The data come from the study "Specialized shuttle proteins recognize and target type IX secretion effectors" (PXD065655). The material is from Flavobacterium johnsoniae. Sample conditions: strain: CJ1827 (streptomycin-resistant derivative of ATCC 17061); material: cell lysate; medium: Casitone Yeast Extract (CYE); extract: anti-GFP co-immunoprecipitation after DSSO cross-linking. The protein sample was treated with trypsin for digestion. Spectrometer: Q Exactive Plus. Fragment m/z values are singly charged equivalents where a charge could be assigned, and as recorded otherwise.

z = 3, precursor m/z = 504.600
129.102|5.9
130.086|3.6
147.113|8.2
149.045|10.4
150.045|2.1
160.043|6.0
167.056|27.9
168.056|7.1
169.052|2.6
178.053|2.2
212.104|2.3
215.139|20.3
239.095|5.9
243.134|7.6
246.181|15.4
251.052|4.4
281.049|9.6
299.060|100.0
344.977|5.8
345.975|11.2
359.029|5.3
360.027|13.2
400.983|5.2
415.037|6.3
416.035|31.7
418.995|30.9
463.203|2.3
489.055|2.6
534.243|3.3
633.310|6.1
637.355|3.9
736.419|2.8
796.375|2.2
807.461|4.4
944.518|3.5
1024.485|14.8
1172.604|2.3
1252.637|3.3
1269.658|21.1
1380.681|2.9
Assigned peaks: y1 +K 147.11; y2 +V 246.18; y5 +YLD 637.36; y6 +V 736.42; y7 +A 807.46; y8 +H 944.52; y10 +NN 1172.60; y11 +P 1269.66; b2 +IE 243.13; y1-H2O 129.10; y1-NH3 130.09; y11-NH3 1252.64; y12-H2O 1380.68; a2 215.14; internal PNNH 463.20; internal PNNHA 534.24; internal PNNHAV 633.31
Matches:
- IEPNNHAVYLDVK: 99%
Elemental formula: C68H106N18O21; Matched intensity: 27%; Bond coverage: 8 of 12; Cleavage: one end was not made by the enzyme; Residues the ladder does not order: I1-E2, Y9-D11